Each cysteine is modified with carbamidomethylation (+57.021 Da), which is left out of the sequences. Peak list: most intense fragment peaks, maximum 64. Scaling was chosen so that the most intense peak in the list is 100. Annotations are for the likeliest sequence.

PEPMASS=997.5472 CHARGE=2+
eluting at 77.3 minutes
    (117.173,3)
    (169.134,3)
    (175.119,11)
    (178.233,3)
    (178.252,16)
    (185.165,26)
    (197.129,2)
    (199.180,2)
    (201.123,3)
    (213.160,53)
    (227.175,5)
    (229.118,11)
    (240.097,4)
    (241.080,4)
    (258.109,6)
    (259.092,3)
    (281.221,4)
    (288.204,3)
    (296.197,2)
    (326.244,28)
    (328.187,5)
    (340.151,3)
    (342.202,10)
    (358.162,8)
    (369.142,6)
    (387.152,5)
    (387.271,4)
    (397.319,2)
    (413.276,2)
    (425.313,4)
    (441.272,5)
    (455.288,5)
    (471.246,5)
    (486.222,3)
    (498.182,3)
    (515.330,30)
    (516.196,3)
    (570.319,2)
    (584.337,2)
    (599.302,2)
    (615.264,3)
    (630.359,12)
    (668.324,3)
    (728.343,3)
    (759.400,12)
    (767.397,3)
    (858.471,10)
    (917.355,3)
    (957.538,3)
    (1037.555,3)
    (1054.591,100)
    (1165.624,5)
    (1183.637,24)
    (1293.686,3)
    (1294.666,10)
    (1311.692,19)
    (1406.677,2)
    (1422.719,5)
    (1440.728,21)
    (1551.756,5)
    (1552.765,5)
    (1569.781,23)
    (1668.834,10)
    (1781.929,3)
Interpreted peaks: 175.119 y1 +R; 288.204 y2 +I; 387.271 y3 +V; 515.330 y4 +Q; 630.359 y5 +D; 759.400 y6 +E; 858.471 y7 +V; 957.538 y8 +V; 1054.591 y9 +P; 1183.637 y10 +E; 1311.692 y11 +Q; 1440.728 y12 +E; 1569.781 y13 +E; 1668.834 y14 +V; 1781.929 y15 +I; 213.160 b2 +VL; 326.244 b3 +I; 425.313 b4 +V; 1037.555 b9; 1165.624 y10-H2O; 1293.686 y11-H2O; 1294.666 y11-NH3; 1422.719 y12-H2O; 1551.756 y13-H2O; 185.165 a2; 397.319 a4; 169.134 int. PV-CO; 197.129 int. PV; 199.180 int. LI-CO; 201.123 int. VE-CO; 227.175 int. LI; 229.118 int. VE; 240.097 int. EQ-H2O; 241.080 int. EE-H2O; 258.109 int. EQ; 259.092 int. EE; 296.197 int. PVV; 328.187 int. VVE; 340.151 int. VEE-H2O; 342.202 int. IVE; 358.162 int. VEE; 369.142 int. EEQ-H2O; 387.152 int. EEQ; 455.288 int. LIVE; 471.246 int. IVEE; 486.222 int. VEEQ; 516.196 int. EEQE; 668.324 int. PVVEDQ; 1552.765 y13-H2O M+1
Match: VLIVEEQEPVVEDQVIR 0.99
Formula: C88H148N22O30
Theoretical neutral mass: 1993.0732 Da
Bond coverage: 15 of 16

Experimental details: Biological source: Moorella thermoacetica ATCC 39073. Sample conditions: strain: ATCC 39073. Proteins were proteolysed with trypsin. Recorded with HCD fragmentation (instrument: Orbitrap Fusion Lumos).